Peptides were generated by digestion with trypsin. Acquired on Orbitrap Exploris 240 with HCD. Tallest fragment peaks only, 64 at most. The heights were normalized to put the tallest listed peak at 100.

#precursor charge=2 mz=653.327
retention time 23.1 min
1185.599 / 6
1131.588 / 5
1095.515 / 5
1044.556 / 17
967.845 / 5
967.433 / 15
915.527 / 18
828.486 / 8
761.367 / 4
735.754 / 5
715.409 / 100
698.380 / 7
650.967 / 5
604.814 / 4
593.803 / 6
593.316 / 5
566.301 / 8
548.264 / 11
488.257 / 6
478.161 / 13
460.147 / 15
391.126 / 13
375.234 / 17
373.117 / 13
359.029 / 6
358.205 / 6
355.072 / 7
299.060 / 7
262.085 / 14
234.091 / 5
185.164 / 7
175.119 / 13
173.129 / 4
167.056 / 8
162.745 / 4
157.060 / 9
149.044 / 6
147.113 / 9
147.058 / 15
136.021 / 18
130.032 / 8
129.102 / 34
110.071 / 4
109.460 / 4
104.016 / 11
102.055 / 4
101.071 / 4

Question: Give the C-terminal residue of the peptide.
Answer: Arginine, R.

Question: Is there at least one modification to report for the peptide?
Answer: Yes. On the peptide: propionamide on C1.

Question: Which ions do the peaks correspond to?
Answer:
immonium E: 102.055
a1: 147.058
y1: 175.119
a2: 234.091
b2: 262.085
y6^2: 358.205
b3-H2O: 373.117
y3: 375.234
b3: 391.126
b4-H2O: 460.147
b4: 478.161
y10^2: 566.301
y6-NH3: 698.380
y6: 715.409
y7: 828.486
y8: 915.527
y9: 1044.556
y10: 1131.588

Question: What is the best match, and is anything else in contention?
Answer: C[+71.0371]SESIPKDSLR, highly likely, 90%

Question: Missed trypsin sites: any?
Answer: Missed cleavages: 1; C-terminal to K7.

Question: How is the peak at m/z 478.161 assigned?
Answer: m/z 478.161: b4, the first 4 residues (CSES), charge 1+.